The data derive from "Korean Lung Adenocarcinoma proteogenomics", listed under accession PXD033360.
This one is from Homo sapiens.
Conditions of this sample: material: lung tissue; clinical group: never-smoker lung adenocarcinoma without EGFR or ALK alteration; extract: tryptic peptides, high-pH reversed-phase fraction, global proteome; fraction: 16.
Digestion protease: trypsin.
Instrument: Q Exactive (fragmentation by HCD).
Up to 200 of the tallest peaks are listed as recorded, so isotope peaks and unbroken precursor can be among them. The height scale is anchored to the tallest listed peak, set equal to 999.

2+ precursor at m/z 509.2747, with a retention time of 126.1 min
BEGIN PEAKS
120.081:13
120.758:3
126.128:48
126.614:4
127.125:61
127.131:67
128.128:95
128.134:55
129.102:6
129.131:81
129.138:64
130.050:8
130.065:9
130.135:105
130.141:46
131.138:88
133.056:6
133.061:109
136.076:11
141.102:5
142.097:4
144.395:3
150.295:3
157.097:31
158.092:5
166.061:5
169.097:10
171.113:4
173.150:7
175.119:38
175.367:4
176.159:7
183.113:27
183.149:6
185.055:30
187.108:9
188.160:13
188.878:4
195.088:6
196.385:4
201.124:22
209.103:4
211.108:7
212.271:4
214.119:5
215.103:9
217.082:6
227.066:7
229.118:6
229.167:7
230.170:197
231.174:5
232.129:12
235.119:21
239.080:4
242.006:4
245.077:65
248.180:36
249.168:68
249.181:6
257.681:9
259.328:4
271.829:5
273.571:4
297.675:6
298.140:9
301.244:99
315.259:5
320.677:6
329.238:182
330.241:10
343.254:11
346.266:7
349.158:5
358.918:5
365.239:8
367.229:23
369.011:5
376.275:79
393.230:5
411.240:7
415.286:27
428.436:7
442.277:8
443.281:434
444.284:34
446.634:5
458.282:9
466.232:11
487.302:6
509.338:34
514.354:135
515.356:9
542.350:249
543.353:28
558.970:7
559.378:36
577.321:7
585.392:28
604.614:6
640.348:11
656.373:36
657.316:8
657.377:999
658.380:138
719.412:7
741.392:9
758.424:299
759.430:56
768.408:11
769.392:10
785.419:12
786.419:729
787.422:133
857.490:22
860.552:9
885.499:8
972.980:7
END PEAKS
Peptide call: [TMT6plex]-VNVDEVGG
ID confidence: confident, 99%
Mods: a TMT 6/10/11-plex tag on the N-terminus | Error: +0.7 ppm | Matched intensity: 85% | Protein: Hemoglobin subunit beta (HBB, P68871) | Location: 19-26 | Observed mass: 1016.535 Da | Residues the ladder does not order: none
Interpreted peaks: 657.377 b4+, 786.419 b5+, 443.281 b2+, 758.424 a5+, 542.350 b3+, 230.170 intact tag, 329.238 b1+, 658.380 b4+ isotope, 514.354 a3+, 787.422 b5+ isotope, 133.061 y2+, 130.135 tag reporter, 301.244 a1+, 128.128 tag reporter, 131.138 tag reporter, 129.131 tag reporter, 127.131 tag reporter, 245.077 internal DE, 129.138 tag reporter, 127.125 tag reporter, 759.430 a5+ isotope, 128.134 tag reporter, 126.128 tag reporter, 130.141 tag reporter, 444.284 b2+ isotope, 157.097 internal VG, 543.353 b3+ isotope, 415.286 a2+, 201.124 internal EV-CO, 232.129 y3+, 640.348 b4-NH3+, 768.408 b5-H2O+, 769.392 b5-NH3+, 330.241 b1+ isotope, 187.108 internal VD-CO, 515.356 a3+ isotope, 215.103 internal VD, 227.066 internal DE-H2O, 211.108 internal EV-H2O, 129.102 internal VG-CO, 229.118 internal EV, 217.082 internal DE-CO, 214.119 y3-H2O+, 231.174 intact tag isotope